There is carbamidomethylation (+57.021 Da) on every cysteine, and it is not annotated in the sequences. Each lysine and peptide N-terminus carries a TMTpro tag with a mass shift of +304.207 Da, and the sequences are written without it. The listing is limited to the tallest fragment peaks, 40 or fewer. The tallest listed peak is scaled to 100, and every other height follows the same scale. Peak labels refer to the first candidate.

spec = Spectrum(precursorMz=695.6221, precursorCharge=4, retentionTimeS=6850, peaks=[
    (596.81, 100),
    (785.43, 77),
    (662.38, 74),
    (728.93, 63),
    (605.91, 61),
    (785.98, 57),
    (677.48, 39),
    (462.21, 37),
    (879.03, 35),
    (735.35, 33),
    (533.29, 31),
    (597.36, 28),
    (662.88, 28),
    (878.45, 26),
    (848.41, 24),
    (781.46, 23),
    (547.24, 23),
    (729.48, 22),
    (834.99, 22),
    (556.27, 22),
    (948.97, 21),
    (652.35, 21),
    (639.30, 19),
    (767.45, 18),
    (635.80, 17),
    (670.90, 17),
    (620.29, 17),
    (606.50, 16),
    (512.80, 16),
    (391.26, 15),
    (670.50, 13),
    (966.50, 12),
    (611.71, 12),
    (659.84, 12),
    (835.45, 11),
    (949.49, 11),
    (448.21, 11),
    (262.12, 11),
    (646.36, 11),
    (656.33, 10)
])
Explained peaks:
m/z 262.12: y2
m/z 391.26: y3
m/z 462.21: y4
m/z 533.29: y5
m/z 620.29: y6
m/z 735.35: y7
m/z 848.41: y8
m/z 728.93: y14++
m/z 785.43: y15++
m/z 834.99: y16++
m/z 878.45: y17++
m/z 652.35: b3
m/z 781.46: b4
m/z 605.91: b9++
m/z 662.38: b10++
m/z 767.45: b12++
m/z 966.50: b16++
First choice: FSLEGGESVIPLLDAVIDSAAESR (firm)
Mods: only the fixed ones | Theoretical neutral mass: 2778.4612 Da | Explained intensity: 51% | Bond coverage: 14 of 23 | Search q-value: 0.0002 | Precursor neutral mass: 2778.459 Da | Order not shown by the fragments: F1-L3, G5-E7, P11-L12, L13-V16, S23-R24

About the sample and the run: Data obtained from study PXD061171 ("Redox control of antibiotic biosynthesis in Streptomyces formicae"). Species sampled: Streptomyces formicae. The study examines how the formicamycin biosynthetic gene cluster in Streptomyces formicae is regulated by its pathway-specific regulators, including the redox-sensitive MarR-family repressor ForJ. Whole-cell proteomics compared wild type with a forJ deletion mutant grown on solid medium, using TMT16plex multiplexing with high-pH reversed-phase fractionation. The sample: material: whole-cell biomass; medium: SFM agar; time: 5 days growth. Proteins were subjected to digestion with trypsin. The peptide ions were fragmented by CID; the mass spectrometer was Orbitrap Eclipse. Fragment tolerance: 0.5 m/z.